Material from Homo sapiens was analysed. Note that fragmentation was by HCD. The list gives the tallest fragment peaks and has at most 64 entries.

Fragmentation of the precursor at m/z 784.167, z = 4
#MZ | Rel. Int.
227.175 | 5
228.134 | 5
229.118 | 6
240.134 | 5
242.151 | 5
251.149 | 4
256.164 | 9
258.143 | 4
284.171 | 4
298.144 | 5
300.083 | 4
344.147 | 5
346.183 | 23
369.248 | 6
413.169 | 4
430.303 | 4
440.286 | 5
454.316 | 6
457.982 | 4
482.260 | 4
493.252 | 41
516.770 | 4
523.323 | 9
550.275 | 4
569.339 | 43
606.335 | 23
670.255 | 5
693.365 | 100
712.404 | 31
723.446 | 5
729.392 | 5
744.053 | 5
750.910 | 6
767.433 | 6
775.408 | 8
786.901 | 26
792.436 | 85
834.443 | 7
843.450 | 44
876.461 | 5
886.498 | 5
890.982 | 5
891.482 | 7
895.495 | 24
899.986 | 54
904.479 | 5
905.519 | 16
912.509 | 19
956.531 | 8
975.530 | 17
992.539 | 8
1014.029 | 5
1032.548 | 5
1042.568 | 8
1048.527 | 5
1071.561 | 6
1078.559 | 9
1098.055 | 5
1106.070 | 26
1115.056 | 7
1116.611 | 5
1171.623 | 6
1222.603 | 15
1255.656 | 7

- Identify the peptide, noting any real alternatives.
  {"RLLADPTGAFGKETDLLLDDSLVSIFGNR": "secure, 99%"}

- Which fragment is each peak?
  227.18 -> int(LL); 229.12 -> int(DL); 240.13 -> int(KE-H2O); 258.14 -> int(KE); 344.15 -> int(LDD); 346.18 -> y3; 454.32 -> b4; 493.25 -> y4; 569.34 -> b5; 606.34 -> y5; 693.37 -> y6; 729.39 -> b14 2+; 767.43 -> b7; 775.41 -> y7-NH3; 786.90 -> b15 2+; 792.44 -> y7; 834.44 -> b16-H2O 2+; 843.45 -> b16 2+; 890.98 -> b17-H2O 2+; 891.48 -> b17-NH3 2+; 895.50 -> b9; 899.99 -> b17 2+; 905.52 -> y8; 956.53 -> b18 2+; 975.53 -> y9-NH3; 992.54 -> y9; 1014.03 -> b19 2+; 1042.57 -> b10; 1071.56 -> b20 2+; 1106.07 -> b21-H2O 2+; 1115.06 -> b21 2+; 1171.62 -> b22 2+; 1222.60 -> y11; 1255.66 -> b24-H2O 2+

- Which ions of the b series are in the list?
  b4, b5, b7, b9, b10, b14, b15, b16, b17, b18, b19, b20, b21 and b22.

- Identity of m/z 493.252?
  The ion y4 accounts for m/z 493.252: the last 4 residues (FGNR), charge 1+.

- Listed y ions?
  y3, y4, y5, y6, y7, y8, y9 and y11.